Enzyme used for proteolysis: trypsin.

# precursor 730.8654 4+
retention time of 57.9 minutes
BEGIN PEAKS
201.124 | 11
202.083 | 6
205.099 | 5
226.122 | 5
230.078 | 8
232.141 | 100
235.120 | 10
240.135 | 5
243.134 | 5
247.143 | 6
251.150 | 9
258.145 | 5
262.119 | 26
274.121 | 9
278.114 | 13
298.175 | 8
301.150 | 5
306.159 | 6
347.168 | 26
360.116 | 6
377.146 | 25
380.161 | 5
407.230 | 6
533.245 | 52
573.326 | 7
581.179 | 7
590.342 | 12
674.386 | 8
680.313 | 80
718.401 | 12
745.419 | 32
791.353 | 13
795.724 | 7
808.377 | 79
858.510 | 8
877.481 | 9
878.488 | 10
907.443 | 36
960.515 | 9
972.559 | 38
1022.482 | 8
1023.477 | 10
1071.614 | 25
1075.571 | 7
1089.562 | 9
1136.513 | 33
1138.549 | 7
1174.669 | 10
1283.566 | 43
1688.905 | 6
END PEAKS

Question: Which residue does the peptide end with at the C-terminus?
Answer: Arginine (R).

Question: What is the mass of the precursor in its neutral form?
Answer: 2919.432 Da, the result of (m/z minus 1.00728) times 4.

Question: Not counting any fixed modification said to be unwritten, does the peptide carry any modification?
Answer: The answer is no.

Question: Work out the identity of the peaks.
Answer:
232.14  y2
347.17  y3
533.25  y4
680.31  y5
808.38  y6
907.44  y7
1022.48  y8
1136.51  y9
1283.57  y10
590.34  b5
877.48  b8
1075.57  b10
1174.67  b11
791.35  y6-17
226.12  b2-17
573.33  b5-17
201.12  int LS
202.08  int NS
230.08  int ND
235.12  int PH
247.14  int VF
251.15  int HL
262.12  int FN
278.11  int YN
298.18  int PTV
301.15  int NSV
377.15  int FND
878.49  b8 isotope
1023.48  y8 isotope

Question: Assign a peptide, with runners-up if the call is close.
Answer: KNPHLLSSPTVYNSVFNDVQFWDGR
Posterior probability: 99%
Competing matches: none found